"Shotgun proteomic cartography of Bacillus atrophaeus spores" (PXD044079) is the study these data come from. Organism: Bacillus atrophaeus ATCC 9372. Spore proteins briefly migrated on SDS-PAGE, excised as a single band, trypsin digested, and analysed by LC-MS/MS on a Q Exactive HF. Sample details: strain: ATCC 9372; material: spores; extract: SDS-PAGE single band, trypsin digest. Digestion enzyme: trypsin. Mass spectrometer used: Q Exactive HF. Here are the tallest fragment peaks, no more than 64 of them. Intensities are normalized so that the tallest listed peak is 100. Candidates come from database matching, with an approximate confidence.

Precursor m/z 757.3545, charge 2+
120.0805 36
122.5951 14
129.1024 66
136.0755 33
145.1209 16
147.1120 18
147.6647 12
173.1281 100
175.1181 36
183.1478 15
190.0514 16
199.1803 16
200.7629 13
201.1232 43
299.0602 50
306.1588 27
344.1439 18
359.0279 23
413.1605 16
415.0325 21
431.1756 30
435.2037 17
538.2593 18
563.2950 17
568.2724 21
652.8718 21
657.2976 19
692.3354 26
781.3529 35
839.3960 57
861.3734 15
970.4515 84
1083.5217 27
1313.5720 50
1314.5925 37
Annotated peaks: 175.1181 -> y1+ +R, 306.1588 -> y2+ +M, 435.2037 -> y3+ +E, 563.2950 -> y4+ +K, 692.3354 -> y5+ +E, 839.3960 -> y6+ +F, 970.4515 -> y7+ +M, 1083.5217 -> y8+ +L, 1313.5720 -> y10+ +DD, 657.2976 -> y10++, 201.1232 -> b2+ +SI, 431.1756 -> b4+ +DD, 413.1605 -> b4-H2O+, 173.1281 -> a2+, 344.1439 -> int(IDD), 120.0805 -> F immonium
Best candidate: SIDDLMFEKEMR
Confidence in the match: 99%
PTMs: none
Calculated mass: 1512.6953 Da
Error: -0.5 ppm
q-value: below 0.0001
From protein: Exported N-acetylmuramic acid deacetylase (BATR1942_01595, A0ABN3Z9E0)
Location: 248-259
Protein's organism: Bacillus atrophaeus
Measured neutral mass: 1512.694 Da